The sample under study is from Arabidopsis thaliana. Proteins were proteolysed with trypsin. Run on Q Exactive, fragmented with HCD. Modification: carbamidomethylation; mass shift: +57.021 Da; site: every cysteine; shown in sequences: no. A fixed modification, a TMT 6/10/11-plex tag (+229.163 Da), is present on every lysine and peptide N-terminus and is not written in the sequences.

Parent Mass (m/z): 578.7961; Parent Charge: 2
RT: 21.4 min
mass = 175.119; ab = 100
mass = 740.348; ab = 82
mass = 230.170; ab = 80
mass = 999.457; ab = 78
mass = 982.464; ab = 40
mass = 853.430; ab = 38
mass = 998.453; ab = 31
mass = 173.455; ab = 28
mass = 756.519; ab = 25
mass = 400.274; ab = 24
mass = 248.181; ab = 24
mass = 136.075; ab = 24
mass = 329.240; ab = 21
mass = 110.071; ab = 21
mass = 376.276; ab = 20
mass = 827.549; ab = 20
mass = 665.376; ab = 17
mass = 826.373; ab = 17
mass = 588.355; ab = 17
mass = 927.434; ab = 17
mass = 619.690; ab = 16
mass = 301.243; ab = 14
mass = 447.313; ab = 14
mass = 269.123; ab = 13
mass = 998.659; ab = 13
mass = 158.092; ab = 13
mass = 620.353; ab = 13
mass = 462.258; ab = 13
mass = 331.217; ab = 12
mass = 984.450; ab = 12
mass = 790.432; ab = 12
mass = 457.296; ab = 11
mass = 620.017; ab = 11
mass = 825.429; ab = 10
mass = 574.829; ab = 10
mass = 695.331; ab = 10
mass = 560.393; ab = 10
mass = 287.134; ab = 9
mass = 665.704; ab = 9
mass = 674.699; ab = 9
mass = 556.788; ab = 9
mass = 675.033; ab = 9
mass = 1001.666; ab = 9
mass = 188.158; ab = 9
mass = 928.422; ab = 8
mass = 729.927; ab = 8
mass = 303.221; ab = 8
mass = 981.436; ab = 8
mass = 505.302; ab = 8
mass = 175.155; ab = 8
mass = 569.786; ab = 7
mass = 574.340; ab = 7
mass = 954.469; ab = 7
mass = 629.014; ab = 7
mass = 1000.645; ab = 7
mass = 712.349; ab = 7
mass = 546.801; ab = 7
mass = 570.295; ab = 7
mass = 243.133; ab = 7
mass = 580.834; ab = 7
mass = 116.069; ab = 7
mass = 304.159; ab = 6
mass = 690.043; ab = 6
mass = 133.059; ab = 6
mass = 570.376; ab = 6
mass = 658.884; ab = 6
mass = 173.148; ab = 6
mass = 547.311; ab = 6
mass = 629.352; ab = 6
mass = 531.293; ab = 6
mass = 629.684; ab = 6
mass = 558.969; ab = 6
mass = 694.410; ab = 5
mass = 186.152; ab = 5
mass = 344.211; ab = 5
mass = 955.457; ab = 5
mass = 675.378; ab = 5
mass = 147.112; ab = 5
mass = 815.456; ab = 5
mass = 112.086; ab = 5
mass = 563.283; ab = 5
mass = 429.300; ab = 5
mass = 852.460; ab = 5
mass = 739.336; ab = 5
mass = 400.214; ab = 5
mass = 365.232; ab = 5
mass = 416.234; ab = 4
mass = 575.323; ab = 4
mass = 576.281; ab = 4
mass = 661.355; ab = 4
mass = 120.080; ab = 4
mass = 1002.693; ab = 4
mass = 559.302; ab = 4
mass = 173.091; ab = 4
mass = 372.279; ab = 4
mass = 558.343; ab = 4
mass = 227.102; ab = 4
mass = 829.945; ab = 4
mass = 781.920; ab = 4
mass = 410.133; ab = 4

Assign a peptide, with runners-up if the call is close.
TMDYLER
Estimated probability: 0.85
Not ruled out: other (0.15)

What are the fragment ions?
112.09 [R-NH3 immonium], 136.08 [Y immonium], 158.09 [y1-NH3], 175.12 [y1], 230.17 [tag ion], 287.13 [y2-NH3], 303.22 [a1], 304.16 [y2], 331.22 [b1], 400.21 [y3-NH3], 410.13 [MDY internal], 462.26 [b2], 563.28 [y4-NH3], 569.79 [parent-H2O²⁺], 695.33 [y5], 712.35 [a4], 740.35 [b4], 826.37 [y6], 853.43 [b5], 982.46 [b6]

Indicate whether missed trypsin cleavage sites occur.
Zero.